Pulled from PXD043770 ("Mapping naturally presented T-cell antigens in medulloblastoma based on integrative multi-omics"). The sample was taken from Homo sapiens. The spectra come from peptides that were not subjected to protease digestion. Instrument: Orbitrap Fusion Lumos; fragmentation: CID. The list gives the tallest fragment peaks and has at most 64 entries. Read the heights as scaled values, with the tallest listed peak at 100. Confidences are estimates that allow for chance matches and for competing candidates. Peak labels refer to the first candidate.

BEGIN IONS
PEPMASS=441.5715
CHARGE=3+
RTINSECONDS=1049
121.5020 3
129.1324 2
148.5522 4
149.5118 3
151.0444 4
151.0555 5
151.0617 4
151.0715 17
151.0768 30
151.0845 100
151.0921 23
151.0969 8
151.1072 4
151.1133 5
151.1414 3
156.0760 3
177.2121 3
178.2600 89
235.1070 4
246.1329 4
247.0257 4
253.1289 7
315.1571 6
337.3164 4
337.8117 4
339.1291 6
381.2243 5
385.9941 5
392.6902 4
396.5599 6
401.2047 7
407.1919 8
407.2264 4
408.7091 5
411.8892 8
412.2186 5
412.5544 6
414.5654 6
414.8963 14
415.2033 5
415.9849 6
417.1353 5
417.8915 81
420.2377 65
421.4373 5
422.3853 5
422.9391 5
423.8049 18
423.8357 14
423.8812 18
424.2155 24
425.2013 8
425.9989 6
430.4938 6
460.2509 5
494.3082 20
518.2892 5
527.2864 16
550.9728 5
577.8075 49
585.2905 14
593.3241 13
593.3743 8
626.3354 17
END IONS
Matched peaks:
ion	m/z
y1	156.0760
y2	253.1289
y3	381.2243
y4	494.3082
y5	593.3743
y10(2+)	577.8075
y11(2+)	626.3354
y11(3+)	417.8915
b8(2+)	415.2033
b2-H2O	151.0845
prec-CH4SO(3+)	420.2377
Best hit: APSRNGM[+15.9949]VLKPH
Confidence in the match: confident, 99%
PTMs: oxidation on M7; Molecular formula: C56H95N19O16S; Intensity explained: 42%; From protein: Large ribosomal subunit protein eL13 (RPL13, P26373); Organism: Homo sapiens; Measured neutral mass: 1321.693 Da